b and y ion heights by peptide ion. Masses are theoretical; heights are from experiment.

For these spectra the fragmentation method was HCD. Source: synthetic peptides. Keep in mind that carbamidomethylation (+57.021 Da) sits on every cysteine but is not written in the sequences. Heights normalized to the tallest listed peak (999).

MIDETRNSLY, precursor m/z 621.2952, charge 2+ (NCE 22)
182.081 348 y(1)
245.132 428 b(2)
295.165 104 y(2)
360.159 99 b(3)
382.197 12 y(3)
430.700 15 b(7) 2+
474.216 364 b(8) 2+
489.201 54 b(4)
496.240 14 y(4)
499.233 17 y(8) 2+
530.758 257 b(9) 2+
555.775 50 y(9) 2+
590.249 18 b(5)
652.341 61 y(5)
746.350 46 b(6)
753.389 131 y(6)
860.393 34 b(7)
882.432 121 y(7)
947.425 298 b(8)
997.458 999 y(8)
1060.509 338 b(9)
1110.543 108 y(9)

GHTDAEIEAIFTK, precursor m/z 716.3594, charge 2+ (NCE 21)
147.113 59 y(1)
195.088 999 b(2)
248.160 139 y(2)
296.135 309 b(3)
395.229 305 y(3)
411.162 145 b(4)
427.188 20 b(8) 2+
462.707 15 b(9) 2+
482.199 157 b(5)
508.313 62 y(4)
519.249 34 b(10) 2+
579.350 98 y(5)
592.783 15 b(11) 2+
611.242 157 b(6)
643.307 35 b(12) 2+
687.849 99 y(12) 2+
708.393 160 y(6)
724.326 124 b(7)
821.477 165 y(7)
853.369 80 b(8)
924.406 94 b(9)
950.519 142 y(8)
1021.556 135 y(9)
1037.490 179 b(10)
1136.583 310 y(10)
1184.558 79 b(11)
1237.631 787 y(11)
1285.606 45 b(12)

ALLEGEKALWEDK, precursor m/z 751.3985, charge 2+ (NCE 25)
147.113 183 y(1)
185.128 347 b(2)
262.140 428 y(2)
298.213 185 b(3)
391.182 177 y(3)
427.255 97 b(4)
484.277 30 b(5)
538.275 78 y(9) 2+
577.262 241 y(4)
602.796 277 y(10) 2+
613.319 78 b(6)
659.338 999 y(11) 2+
690.346 121 y(5)
715.880 137 y(12) 2+
741.414 74 b(7)
761.383 175 y(6)
812.451 114 b(8)
889.478 175 y(7)
925.535 174 b(9)
1018.520 81 y(8)
1075.542 498 y(9)
1111.615 120 b(10)
1204.584 280 y(10)
1240.657 204 b(11)
1317.668 203 y(11)
1355.684 179 b(12)

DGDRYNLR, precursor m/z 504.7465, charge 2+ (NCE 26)
173.056 4 b(2)
175.119 73 y(1)
288.083 4 b(3)
288.203 11 y(2)
361.209 161 y(5) 2+
402.246 17 y(3)
417.691 3 b(7) 2+
418.722 4 y(6) 2+
444.184 15 b(4)
447.233 999 y(7) 2+
565.309 39 y(4)
607.247 4 b(5)
721.290 28 b(6)
834.374 50 b(7)

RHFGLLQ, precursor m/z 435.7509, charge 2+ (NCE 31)
147.076 870 y(1)
249.632 173 b(4) 2+
260.160 247 y(2)
294.167 89 b(2)
306.174 137 b(5) 2+
362.716 20 b(6) 2+
441.236 54 b(3)
498.257 387 b(4)
577.334 5 y(5)
611.341 999 b(5)
724.425 397 b(6)

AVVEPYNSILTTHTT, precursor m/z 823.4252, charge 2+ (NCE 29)
120.066 5 y(1)
171.113 902 b(2)
221.113 30 y(2)
270.181 708 b(3)
358.172 142 y(3)
399.224 226 b(4)
459.220 112 y(4)
496.277 14 b(5)
560.267 276 y(5)
575.791 11 y(10) 2+
624.317 576 y(11) 2+
659.340 10 b(6)
673.352 321 y(6)
688.838 37 y(12) 2+
738.372 15 y(13) 2+
773.383 11 b(7)
786.436 103 y(7)
860.415 10 b(8)
873.468 145 y(8)
973.499 14 b(9)
987.511 189 y(9)
1150.574 108 y(10)
1247.627 999 y(11)
1376.669 160 y(12)
1475.738 72 y(13)

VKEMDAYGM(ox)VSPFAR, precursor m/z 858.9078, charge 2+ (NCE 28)
175.119 230 y(1)
228.171 622 b(2)
246.156 68 y(2)
357.213 541 b(3)
488.254 199 b(4)
490.277 663 y(4)
577.309 672 y(5)
603.281 523 b(5)
674.318 259 b(6)
676.378 267 y(6)
745.326 41 y(13) 2+
809.374 625 y(14) 2+
823.413 177 y(7)
837.381 449 b(7)
880.435 999 y(8)
894.403 61 b(8)
1041.438 112 b(9)
1043.498 703 y(9)
1114.535 648 y(10)
1140.506 152 b(10)
1227.538 120 b(11)
1229.562 526 y(11)
1360.602 507 y(12)
1489.645 762 y(13)
1542.697 34 b(14)